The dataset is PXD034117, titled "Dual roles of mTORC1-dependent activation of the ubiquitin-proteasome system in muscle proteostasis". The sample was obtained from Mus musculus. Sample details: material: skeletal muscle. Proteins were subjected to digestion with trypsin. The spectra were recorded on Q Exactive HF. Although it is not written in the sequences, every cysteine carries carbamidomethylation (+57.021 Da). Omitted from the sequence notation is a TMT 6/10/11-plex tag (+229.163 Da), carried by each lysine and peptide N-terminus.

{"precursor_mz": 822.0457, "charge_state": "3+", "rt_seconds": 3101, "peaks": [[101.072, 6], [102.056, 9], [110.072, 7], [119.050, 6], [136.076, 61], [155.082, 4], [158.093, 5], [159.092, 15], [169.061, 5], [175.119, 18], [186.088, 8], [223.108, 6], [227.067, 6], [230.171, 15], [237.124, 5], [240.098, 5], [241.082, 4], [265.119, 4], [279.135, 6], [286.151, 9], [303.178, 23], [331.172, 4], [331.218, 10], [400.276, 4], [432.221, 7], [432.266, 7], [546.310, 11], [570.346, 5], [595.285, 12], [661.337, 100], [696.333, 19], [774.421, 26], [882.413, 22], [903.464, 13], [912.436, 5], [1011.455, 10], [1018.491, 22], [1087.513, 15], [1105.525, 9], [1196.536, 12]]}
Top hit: TTNDLEDSYGQEWTYEQR - secure
Calculated monoisotopic mass: 2463.1029 Da | Error: +5.0 ppm | Explained intensity: 88% | Cleavages seen: 16 of 17 | Order not fixed by the main ion series: G10-Q11
Labelled peaks: 175.119 [y1]; 303.178 [y2]; 432.221 [y3]; 595.285 [y4]; 696.333 [y5]; 882.413 [y6]; 1011.455 [y7]; 1196.536 [y9]; 331.218 [b1]; 432.266 [b2]; 546.310 [b3]; 661.337 [b4]; 774.421 [b5]; 903.464 [b6]; 1018.491 [b7]; 1105.525 [b8]; 158.093 [y1-NH3]; 286.151 [y2-NH3]; 1087.513 [b8-H2O]; 186.088 [int GQ]; 237.124 [int TY-CO]; 265.119 [int TY]; 101.072 [imm(Q)]; 102.056 [imm(E)]; 136.076 [imm(Y)]; 159.092 [imm(W)]; 230.171 [intact tag]